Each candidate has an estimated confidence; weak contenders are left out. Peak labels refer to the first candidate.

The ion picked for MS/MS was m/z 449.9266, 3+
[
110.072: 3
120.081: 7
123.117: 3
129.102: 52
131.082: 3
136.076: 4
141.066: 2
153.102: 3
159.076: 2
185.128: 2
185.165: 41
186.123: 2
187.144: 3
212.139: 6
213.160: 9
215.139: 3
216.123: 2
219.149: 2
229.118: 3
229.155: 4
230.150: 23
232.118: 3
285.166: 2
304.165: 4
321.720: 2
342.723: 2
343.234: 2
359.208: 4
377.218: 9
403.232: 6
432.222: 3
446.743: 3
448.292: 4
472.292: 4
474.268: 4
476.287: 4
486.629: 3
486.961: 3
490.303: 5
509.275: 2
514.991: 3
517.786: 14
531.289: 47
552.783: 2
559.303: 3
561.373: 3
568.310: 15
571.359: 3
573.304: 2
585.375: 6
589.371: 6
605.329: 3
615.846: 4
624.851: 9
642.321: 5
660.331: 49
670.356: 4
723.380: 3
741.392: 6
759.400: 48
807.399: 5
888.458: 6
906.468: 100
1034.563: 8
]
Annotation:
imm F 120.081
a2 185.165
int. LT-CO 187.144
int. TK-H2O 212.139
b2 213.160
int. LT 215.139
y2-H2O 229.118
int. TK 230.150
int. GAR 285.166
int. LTK 343.234
int. TKF-H2O 359.208
int. TKF 377.218
y3 403.232
y4 474.268
int. TKFV 476.287
int. LTKF 490.303
y9-NH3++ 509.275
y9++ 517.786
y5 531.289
y10-H2O++ 559.303
a5 561.373
y10++ 568.310
b5-H2O 571.359
b5 589.371
b11++ 615.846
y11++ 624.851
y6-H2O 642.321
y6 660.331
y7-H2O 741.392
y7 759.400
y8-H2O 888.458
y8 906.468
y9 1034.563
Likeliest peptide: VLTKFVEGAREV, probability 0.99
Mods: none | Elemental formula: C61H102N16O18 | Calculated mass: 1346.7558 Da | Cleavages seen: 10 of 11 | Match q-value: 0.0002 | Protein: Carbamoyl-phosphate synthase [ammonia], mitochondrial (CPS1, P31327) | Location: 1165-1176 | Species: Homo sapiens | Precursor neutral mass: 1346.758 Da | Order not fixed by the main ion series: R10-E11

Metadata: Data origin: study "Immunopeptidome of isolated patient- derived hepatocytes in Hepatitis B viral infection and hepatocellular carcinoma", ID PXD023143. The sample was taken from Homo sapiens. Sample conditions: extract: HLA-I bound peptides (immunoprecipitation). The analysis was done without digesting the sample with a protease. Instrument: Orbitrap Fusion Lumos, HCD.